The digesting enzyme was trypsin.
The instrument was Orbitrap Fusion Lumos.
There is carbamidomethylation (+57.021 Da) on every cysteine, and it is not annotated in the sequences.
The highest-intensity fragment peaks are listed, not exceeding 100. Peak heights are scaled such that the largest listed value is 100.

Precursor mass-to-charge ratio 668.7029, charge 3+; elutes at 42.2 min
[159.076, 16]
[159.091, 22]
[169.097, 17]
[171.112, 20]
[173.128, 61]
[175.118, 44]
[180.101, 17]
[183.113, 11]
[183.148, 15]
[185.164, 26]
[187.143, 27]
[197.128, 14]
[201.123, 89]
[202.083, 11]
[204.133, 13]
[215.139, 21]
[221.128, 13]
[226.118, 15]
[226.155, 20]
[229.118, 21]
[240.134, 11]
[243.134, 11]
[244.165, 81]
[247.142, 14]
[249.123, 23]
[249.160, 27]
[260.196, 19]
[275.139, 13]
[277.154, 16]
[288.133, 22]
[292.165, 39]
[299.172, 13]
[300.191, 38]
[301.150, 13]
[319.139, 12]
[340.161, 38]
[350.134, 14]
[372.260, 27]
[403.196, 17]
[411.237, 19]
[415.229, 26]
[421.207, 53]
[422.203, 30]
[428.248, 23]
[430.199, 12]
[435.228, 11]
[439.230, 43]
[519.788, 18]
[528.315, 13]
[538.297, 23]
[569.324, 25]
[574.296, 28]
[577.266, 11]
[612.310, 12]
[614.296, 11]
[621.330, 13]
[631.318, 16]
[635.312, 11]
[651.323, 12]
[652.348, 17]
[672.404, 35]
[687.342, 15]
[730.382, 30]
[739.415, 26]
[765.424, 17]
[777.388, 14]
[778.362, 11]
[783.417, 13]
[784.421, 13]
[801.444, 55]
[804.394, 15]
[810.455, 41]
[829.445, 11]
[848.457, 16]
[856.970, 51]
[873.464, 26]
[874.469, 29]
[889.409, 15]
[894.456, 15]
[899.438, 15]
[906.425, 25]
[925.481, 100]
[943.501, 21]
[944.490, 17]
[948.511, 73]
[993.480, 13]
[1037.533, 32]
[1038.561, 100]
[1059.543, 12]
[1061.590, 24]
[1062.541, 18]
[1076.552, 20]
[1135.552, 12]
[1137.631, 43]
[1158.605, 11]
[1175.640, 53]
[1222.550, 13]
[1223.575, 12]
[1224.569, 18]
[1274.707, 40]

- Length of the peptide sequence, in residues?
  It contains 18 residues.

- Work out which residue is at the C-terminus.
  K, lysine.

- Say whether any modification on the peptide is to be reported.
  No, none.

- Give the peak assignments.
  244.165 [y2]; 372.260 [y3]; 672.404 [y6]; 801.444 [y7]; 948.511 [y8]; 1061.590 [y9]; 1175.640 [y10]; 1274.707 [y11]; 856.970 [y16^2]; 292.165 [b2]; 631.318 [b6]; 730.382 [b7]; 415.229 [b8^2]; 943.501 [b9]; 226.155 [y2-18]; 784.421 [y7-17]; 1158.605 [y10-17]; 848.457 [y16-17^2]; 275.139 [b2-17]; 614.296 [b6-17]; 925.481 [b9-18]; 1038.561 [b10-18]; 519.788 [b10-18^2]; 226.118 [PAG internal]; 301.150 [SNV internal]; 340.161 [PAGN internal]; 439.230 [PAGNV internal]; 538.297 [PAGNVV internal]

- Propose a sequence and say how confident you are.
    YKPAGNVVNLFESNVKPK	99%